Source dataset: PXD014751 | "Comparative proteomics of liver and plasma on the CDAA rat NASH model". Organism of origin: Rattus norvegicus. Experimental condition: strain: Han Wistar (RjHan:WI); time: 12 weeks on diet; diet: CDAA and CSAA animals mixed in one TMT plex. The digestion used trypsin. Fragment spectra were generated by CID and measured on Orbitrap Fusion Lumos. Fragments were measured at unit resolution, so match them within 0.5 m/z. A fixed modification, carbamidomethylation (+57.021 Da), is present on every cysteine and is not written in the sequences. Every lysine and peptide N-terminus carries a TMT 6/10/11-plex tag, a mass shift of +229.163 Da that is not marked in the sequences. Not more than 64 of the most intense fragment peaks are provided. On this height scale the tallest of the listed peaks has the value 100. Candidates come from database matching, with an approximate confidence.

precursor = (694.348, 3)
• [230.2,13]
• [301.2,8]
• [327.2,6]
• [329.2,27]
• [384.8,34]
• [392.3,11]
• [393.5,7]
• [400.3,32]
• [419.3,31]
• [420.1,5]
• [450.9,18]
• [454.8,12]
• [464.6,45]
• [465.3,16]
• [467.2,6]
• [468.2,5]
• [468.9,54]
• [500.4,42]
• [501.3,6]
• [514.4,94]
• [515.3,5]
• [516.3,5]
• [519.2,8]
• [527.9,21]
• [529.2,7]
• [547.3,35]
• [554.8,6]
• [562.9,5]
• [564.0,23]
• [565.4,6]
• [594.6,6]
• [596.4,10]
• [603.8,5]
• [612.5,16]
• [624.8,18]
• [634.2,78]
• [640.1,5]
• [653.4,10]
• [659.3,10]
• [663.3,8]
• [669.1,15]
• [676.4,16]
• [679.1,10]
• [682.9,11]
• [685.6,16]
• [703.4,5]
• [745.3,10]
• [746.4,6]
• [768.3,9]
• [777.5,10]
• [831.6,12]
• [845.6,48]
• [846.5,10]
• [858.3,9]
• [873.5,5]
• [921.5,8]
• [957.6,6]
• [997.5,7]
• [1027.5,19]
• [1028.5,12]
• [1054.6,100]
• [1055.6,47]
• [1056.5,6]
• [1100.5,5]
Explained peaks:
392.3: y3
745.3: y6
858.3: y7
957.6: y8
1054.6: y9
527.9: y9 2+
301.2: b1
653.4: b4
327.2: b4 2+
384.8: b5 2+
464.6: b6 2+
1027.5: b7
514.4: b7 2+
562.9: b8 2+
612.5: b9 2+
669.1: b10 2+
845.6: b13 2+
564.0: b13 3+
596.4: b14 3+
634.2: b15 3+
703.4: b11-H2O 2+
746.4: y6 isotope
1028.5: b7 isotope
1055.6: y9 isotope
Ranked matches:
1. AQSHDCVPVLSEHPLY, 0.99
PTMs: only the fixed ones; Molecular formula: C89[13C]4H142N23[15N]O28S; Calculated monoisotopic mass: 2080.0251 Da; Intensity explained: 55%; Bonds covered: 11 of 15; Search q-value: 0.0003; Protein: Acyl-CoA synthetase short-chain family member 3, mitochondrial (Acss3, A0A0G2K047); Protein positions: 276-291; Cleavage: one end was not made by the enzyme